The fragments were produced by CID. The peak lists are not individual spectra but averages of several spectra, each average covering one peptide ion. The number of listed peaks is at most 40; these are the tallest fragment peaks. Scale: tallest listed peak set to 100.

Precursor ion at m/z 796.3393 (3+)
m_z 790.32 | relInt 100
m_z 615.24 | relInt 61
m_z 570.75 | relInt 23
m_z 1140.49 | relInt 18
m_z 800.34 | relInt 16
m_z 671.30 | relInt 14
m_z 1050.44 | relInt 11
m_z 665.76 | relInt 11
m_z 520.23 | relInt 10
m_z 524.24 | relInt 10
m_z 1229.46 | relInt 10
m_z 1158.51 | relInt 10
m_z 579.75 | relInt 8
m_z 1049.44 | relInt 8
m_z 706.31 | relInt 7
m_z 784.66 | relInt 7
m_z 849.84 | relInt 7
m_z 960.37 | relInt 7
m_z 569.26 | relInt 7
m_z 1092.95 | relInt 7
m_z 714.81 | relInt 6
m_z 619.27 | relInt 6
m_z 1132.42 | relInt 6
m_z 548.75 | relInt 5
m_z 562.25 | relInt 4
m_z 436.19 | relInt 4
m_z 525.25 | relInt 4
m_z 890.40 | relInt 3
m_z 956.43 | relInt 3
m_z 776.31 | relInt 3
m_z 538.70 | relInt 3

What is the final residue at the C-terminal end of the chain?
R, that is, arginine.

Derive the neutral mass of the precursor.
Mass (neutral) 2385.996 Da, computed as (m/z − 1.00728) × 3.

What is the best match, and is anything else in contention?
W[Oxidation]SSPLHFADTPGDC[Carbamidomethyl]EFDYAR (99%)

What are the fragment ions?
b7^2 at 436.19; b9-H2O^2 at 520.23; y4 at 524.24; y4+i at 525.25; b5-H2O at 569.26; b10-H2O^2 at 570.75; b10^2 at 579.75; y10^2 at 615.24; b11-H2O^2 at 619.27; y11^2 at 665.76; y5 at 671.30; b6-H2O at 706.31; parent-H2O^3 at 790.32; y6 at 800.34; b15-H2O^2 at 849.84; y7 at 960.37; y18^2 at 1049.44; y19^2 at 1092.95; y9 at 1132.42; b10-H2O at 1140.49; b10 at 1158.51; y10 at 1229.46

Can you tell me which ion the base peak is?
Identity of m/z 790.32: parent-H2O^3 - the whole peptide after loss of water.